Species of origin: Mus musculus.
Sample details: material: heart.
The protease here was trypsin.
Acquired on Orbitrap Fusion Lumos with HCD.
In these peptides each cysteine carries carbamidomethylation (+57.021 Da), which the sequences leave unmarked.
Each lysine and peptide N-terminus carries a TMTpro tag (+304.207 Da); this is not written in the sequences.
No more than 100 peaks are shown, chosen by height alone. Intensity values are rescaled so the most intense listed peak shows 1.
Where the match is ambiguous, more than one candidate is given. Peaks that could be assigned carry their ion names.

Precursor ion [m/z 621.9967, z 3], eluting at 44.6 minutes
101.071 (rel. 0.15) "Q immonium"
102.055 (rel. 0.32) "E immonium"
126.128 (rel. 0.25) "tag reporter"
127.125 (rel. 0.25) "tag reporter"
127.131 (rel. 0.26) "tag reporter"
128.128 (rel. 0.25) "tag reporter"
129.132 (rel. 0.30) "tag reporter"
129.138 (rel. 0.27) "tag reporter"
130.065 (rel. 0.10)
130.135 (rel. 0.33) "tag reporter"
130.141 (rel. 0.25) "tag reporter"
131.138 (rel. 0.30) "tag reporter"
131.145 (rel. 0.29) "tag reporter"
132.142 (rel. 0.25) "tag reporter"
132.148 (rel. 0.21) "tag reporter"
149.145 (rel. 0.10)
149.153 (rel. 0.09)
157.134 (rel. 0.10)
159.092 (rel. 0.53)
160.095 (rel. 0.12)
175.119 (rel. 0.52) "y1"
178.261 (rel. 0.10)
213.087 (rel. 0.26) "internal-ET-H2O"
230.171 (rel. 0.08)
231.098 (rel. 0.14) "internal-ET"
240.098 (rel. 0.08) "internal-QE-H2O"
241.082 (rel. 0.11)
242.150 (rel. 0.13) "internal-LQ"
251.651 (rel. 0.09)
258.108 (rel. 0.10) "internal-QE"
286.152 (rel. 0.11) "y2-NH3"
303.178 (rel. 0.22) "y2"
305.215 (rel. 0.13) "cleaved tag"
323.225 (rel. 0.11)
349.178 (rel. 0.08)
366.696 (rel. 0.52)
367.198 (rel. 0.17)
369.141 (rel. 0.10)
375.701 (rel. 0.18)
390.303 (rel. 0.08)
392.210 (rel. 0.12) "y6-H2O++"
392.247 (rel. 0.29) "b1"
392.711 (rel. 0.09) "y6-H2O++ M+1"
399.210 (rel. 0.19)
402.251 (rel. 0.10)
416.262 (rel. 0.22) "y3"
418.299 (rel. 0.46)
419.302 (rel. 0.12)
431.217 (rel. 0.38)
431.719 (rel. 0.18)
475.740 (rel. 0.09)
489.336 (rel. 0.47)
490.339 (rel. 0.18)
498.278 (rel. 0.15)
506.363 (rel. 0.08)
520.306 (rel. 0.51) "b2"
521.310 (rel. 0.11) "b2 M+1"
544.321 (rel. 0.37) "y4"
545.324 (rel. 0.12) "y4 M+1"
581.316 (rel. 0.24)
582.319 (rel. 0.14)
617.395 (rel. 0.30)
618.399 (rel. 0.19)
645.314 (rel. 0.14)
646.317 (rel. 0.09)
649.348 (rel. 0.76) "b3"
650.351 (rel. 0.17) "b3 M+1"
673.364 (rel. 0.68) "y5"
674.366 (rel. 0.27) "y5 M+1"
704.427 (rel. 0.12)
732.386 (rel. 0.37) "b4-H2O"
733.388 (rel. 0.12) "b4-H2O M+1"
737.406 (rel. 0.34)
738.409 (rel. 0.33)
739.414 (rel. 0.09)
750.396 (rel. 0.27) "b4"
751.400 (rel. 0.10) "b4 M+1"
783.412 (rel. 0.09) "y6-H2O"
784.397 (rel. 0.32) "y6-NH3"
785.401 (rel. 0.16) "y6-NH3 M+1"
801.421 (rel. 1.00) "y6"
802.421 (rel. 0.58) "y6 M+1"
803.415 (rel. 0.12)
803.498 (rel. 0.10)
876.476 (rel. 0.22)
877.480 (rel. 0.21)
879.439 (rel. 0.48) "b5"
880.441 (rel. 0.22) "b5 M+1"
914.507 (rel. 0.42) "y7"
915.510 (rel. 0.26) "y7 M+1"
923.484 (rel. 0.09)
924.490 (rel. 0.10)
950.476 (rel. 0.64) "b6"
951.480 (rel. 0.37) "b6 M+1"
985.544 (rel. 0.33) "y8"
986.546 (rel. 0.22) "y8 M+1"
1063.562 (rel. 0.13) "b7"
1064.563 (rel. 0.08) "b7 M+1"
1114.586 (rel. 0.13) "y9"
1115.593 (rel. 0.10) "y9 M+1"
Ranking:
  SQETEALQEQLQR, probability 99%
Mods: only the fixed ones | Calculated monoisotopic mass: 1862.9659 Da | Error: +1.3 ppm | Intensity explained: 66% | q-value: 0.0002 | From protein: Rab-interacting lysosomal protein (Rilp, Q5ND29) | Protein positions: 137-149 | Observed mass: 1862.968 Da | Order not fixed by the main ion series: none